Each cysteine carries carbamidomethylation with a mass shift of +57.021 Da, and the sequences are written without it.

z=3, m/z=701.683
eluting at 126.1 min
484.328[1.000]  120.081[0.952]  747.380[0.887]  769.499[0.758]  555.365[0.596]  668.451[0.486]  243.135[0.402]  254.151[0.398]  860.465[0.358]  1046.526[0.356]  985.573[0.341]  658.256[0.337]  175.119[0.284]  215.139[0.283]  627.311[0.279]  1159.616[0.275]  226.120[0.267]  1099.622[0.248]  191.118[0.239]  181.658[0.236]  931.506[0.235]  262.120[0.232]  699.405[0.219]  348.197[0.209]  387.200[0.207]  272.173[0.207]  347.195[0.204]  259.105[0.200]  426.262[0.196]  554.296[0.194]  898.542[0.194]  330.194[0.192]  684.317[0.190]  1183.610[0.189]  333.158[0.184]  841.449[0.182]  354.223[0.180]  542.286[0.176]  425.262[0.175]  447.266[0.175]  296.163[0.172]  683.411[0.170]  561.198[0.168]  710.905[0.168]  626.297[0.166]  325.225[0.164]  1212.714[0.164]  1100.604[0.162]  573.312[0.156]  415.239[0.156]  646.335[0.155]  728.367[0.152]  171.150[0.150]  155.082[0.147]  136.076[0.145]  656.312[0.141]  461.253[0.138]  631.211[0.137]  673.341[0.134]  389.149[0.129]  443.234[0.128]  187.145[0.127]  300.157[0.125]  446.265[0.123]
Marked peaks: 175.119 (y1 +R), 484.328 (y4 +PVL), 555.365 (y5 +A), 668.451 (y6 +L), 769.499 (y7 +T), 898.542 (y8 +E), 985.573 (y9 +S), 1099.622 (y10 +N), 1212.714 (y11 +L), 710.905 (y13-NH3++), 561.198 (b5-H2O), 136.076 (imm(Y))
Proposed peptide: EDGNYSPQLNSETLAPVLR
How sure: 0.99
PTMs: none
Elemental formula: C90H143N25O33
Share of listed intensity explained: 28%
Bond coverage: 9 of 18
Protein's organism: Mycobacterium tuberculosis

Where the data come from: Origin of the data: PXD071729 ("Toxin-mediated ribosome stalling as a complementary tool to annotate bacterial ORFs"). organism=Mycobacterium tuberculosis H37Rv. The peptides come from proteins digested with trypsin. Note that the instrument was Orbitrap Eclipse.